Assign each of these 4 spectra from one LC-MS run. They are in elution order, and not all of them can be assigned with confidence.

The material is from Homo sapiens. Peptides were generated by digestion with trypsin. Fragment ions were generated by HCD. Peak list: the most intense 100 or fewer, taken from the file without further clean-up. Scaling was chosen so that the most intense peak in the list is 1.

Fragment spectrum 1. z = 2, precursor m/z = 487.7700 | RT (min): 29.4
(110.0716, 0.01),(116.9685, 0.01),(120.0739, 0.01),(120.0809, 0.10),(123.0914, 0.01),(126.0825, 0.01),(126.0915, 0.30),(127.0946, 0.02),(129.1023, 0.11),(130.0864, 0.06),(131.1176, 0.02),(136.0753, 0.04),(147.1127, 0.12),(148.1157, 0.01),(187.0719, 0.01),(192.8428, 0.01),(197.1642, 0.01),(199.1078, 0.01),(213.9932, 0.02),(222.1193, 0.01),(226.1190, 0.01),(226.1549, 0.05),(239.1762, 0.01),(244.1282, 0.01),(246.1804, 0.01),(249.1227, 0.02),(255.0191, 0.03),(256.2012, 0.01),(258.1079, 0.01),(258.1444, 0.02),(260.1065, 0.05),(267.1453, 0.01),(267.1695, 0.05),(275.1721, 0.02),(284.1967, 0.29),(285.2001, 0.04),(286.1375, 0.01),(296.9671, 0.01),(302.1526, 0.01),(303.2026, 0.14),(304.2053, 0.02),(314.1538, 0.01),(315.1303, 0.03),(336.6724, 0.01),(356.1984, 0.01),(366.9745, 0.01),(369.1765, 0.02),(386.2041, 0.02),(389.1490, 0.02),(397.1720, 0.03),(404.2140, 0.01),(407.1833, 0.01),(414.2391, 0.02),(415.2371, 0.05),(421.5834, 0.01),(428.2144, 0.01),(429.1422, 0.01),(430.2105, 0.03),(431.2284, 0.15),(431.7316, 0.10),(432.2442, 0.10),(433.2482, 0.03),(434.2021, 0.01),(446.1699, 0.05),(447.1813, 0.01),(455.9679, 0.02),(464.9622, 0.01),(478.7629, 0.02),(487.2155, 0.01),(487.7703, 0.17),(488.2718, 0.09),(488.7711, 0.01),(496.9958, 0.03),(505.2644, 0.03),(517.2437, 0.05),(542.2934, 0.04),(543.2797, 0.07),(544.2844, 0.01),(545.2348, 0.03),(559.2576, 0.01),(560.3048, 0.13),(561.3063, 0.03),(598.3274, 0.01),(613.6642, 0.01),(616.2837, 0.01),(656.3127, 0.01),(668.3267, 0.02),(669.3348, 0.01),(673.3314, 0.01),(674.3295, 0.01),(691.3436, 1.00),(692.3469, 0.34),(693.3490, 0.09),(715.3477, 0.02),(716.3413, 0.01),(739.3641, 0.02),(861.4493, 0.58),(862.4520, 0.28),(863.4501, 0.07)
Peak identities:
ion	m/z
y1 +K	147.1127
y2 +V	246.1804
y3 +G	303.2026
y4 +E	432.2442
y5 +Q	560.3048
y6 +M	691.3436
y7 +K(ac)	861.4493
y7^2+	431.2284
b2 +IK(ac)	284.1967
b3 +M	415.2371
b5^2+ +QE	336.6724
y1-18	129.1023
y1-17	130.0864
y4-18	414.2391
y5-18	542.2934
y5-17	543.2797
y6-18	673.3314
b2-17	267.1695
a2	256.2012
parent-18^2+	478.7629
parent^2+	487.7703
internal EG	187.0719
internal QE	258.1079
internal MQ	260.1065
internal EGV	286.1375
internal K(ac)M	302.1526
internal QEG	315.1303
internal MQE	389.1490
internal K(ac)MQ	430.2105
internal MQEG	446.1699
internal K(ac)MQE	559.2576
imm. K(ac)-17	126.0915
imm. K(ac)-17 13C	127.0946
y1 13C	148.1157
b2 13C	285.2001
y3 13C	304.2053
y7^2+ 13C	431.7316
y4 13C	433.2482
parent^2+ 13C	488.2718
parent^2+ 13C2	488.7711
y5-17 13C	544.2844
y5 13C	561.3063
y6 13C	692.3469
y6 13C2	693.3490
y7 13C	862.4520
y7 13C2	863.4501
Assignment: IK(ac)MQEGVK
Assignment confidence: 0.65
Other contenders: (ac)-IKMQEGVK, 0.35

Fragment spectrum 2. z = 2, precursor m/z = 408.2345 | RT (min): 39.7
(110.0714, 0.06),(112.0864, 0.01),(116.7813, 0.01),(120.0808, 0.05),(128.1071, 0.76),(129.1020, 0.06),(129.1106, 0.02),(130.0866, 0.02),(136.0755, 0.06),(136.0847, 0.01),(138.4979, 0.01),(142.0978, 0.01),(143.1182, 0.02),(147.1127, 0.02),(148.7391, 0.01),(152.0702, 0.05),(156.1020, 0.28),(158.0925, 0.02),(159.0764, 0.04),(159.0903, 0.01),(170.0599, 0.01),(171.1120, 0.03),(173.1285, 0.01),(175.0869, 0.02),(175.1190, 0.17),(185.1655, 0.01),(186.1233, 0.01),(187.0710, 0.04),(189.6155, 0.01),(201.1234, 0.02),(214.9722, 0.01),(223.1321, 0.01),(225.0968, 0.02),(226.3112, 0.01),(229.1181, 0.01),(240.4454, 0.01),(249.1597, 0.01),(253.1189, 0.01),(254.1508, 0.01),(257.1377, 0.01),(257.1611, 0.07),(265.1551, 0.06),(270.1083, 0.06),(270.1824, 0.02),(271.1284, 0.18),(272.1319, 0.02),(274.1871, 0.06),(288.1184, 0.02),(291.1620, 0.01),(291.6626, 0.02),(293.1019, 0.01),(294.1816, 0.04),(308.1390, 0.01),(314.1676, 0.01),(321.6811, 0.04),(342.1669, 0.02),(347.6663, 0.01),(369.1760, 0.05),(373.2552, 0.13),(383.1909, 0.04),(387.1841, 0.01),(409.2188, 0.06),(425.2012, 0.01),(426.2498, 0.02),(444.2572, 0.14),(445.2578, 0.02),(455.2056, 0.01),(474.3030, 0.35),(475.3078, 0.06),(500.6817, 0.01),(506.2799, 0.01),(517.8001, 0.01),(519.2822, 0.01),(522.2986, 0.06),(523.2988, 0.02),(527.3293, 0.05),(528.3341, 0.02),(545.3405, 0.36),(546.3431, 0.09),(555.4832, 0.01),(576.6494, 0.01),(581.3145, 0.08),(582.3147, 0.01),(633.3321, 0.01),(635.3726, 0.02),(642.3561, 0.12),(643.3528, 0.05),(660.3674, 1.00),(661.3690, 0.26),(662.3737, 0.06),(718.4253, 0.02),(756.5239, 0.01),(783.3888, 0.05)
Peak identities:
ion	m/z
y1 +R	175.1190
y2 +V	274.1871
y3 +V	373.2552
y4 +T	474.3030
y5 +A	545.3405
y6 +D	660.3674
b1 +(ac)-I	156.1020
b2 +D	271.1284
b3 +A	342.1669
y1-17	158.0925
y2-17	257.1611
y5-18	527.3293
y6-18	642.3561
y6-18^2+	321.6811
b2-18	253.1189
b4-18	425.2012
a1	128.1071
a3	314.1676
internal DA-28	159.0764
internal TV-28	173.1285
internal DA	187.0710
internal TV	201.1234
internal DAT-18	270.1083
internal DAT	288.1184
internal DATV	387.1841
imm. R-17	112.0864
a1 13C	129.1106
b2 13C	272.1319
y4 13C	475.3078
y5-18 13C	528.3341
y5 13C	546.3431
y6 13C	661.3690
y6 13C2	662.3737
Assignment: (ac)-IDATVVR
Assignment confidence: 0.99

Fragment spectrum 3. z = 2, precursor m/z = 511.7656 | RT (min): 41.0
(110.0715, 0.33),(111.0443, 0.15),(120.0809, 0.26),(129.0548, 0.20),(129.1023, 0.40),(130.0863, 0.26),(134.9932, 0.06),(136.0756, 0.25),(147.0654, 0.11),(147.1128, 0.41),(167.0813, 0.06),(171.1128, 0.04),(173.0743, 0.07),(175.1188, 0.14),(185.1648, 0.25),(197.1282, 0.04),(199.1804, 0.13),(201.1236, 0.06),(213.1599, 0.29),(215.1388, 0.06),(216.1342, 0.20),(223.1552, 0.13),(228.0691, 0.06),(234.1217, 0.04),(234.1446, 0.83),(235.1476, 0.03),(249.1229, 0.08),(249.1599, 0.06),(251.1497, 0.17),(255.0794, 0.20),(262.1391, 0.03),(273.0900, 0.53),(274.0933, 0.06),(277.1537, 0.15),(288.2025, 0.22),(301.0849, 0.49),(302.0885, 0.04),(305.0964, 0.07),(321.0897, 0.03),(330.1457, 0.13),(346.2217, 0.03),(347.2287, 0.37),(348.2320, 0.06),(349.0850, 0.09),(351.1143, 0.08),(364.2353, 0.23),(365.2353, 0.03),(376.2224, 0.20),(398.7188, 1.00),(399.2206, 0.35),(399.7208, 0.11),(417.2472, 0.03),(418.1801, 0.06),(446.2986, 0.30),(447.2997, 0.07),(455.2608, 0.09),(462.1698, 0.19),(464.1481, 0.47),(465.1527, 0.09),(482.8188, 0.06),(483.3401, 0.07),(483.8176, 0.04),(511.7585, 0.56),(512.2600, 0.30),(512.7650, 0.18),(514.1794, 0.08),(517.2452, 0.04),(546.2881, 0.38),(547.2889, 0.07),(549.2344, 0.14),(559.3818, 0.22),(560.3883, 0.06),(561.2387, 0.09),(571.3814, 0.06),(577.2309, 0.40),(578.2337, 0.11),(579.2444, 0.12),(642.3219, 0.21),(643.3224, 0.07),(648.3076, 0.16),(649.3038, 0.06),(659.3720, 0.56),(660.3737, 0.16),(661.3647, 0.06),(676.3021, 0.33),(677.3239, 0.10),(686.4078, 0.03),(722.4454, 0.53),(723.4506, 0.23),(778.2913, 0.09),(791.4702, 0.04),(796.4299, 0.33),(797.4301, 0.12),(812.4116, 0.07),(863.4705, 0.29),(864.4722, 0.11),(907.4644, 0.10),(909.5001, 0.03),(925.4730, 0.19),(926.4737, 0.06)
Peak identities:
ion	m/z
y1 +K	147.1128
y2 +S	234.1446
y3 +I	347.2287
y4 +V	446.2986
y5 +I	559.3818
y6 +Y	722.4454
y1-18	129.1023
y1-17	130.0863
y2-18	216.1342
y4-17^2+	215.1388
internal YIV	376.2224
imm. Y	136.0756
y2 13C	235.1476
y3 13C	348.2320
y4 13C	447.2997
y5 13C	560.3883
y6 13C	723.4506
Assignment: (carb)-PC(cam)YIVISK
Assignment confidence: 0.90

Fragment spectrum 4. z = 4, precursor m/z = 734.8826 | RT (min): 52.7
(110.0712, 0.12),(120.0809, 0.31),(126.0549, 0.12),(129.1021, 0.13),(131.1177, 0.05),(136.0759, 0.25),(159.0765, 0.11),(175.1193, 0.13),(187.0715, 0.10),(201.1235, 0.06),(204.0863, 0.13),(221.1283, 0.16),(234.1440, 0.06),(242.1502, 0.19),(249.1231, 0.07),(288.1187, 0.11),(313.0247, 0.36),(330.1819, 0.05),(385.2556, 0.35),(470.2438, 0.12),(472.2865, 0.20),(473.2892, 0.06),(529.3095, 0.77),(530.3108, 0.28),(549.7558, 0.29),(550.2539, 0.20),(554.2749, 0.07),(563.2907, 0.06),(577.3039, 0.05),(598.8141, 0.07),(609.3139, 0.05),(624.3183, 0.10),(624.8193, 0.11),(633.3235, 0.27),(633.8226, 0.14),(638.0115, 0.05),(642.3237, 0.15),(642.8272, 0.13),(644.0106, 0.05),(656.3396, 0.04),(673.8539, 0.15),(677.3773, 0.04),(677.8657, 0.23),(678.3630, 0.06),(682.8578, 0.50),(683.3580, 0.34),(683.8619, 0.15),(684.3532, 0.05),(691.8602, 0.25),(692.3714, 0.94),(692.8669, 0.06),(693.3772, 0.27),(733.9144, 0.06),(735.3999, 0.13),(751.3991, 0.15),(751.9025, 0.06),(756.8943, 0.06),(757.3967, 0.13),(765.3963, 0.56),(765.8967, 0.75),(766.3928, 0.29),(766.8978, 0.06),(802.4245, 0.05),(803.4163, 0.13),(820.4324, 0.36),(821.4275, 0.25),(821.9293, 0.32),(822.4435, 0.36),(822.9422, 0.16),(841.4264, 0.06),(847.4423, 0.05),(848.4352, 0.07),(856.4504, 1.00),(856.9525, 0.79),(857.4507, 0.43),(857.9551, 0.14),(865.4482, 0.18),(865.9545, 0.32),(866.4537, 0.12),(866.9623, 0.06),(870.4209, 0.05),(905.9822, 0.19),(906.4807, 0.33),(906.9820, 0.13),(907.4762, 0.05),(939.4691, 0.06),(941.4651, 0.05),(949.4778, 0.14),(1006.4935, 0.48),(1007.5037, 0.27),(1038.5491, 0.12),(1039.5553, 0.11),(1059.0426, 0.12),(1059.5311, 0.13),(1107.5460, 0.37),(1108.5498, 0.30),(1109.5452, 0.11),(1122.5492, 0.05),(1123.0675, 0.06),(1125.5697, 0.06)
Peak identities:
ion	m/z
y1 +R	175.1193
y3 +PI	385.2556
y4 +S	472.2865
y5 +G	529.3095
y6 +Y	692.3714
y7 +Q	820.4324
y8 +E	949.4778
y9 +G	1006.4935
y10 +T	1107.5460
y10^2+	554.2749
b7	802.4245
b8 +H	939.4691
b8^2+	470.2438
b9 +V	1038.5491
b11^2+ +GT	598.8141
b12^2+ +S	642.3237
b13^2+ +V	691.8602
b14^2+ +F	765.3963
b15^2+ +L	821.9293
b16^2+ +S	865.4482
b16^3+	577.3039
b18^3+ +VT	644.0106
y7-17	803.4163
y20-17^2+	1059.0426
y21-17^2+	1123.0675
b6-18	656.3396
b12-18^2+	633.3235
b13-18^2+	682.8578
b14-17^2+	756.8943
b16-18^2+	856.4504
b17-18^2+	905.9822
b17-17^2+	906.4807
internal GT	159.0765
internal GE	187.0715
internal LS	201.1235
internal AAV	242.1502
internal TGE	288.1187
imm. H	110.0712
imm. F	120.0809
imm. Y	136.0759
y4 13C	473.2892
y5 13C	530.3108
b12-18^2+ 13C	633.8226
b12^2+ 13C	642.8272
b13-18^2+ 13C	683.3580
b13-18^2+ 13C2	683.8619
y6 13C	693.3772
b14-17^2+ 13C	757.3967
b14^2+ 13C	765.8967
b14^2+ 13C2	766.3928
b14^2+ 13C3	766.8978
b16-18^2+ 13C	856.9525
b16-18^2+ 13C2	857.4507
b16-18^2+ 13C3	857.9551
b16^2+ 13C	865.9545
b16^2+ 13C2	866.4537
b16^2+ 13C3	866.9623
b17-17^2+ 13C	906.9820
b17-17^2+ 13C2	907.4762
y9 13C	1007.5037
b9 13C	1039.5553
y10 13C	1108.5498
y10 13C2	1109.5452
Assignment: EAAVRFQHVGTSVFLSVTGEQYGSPIR as its M+1 isotope
Assignment confidence: 0.90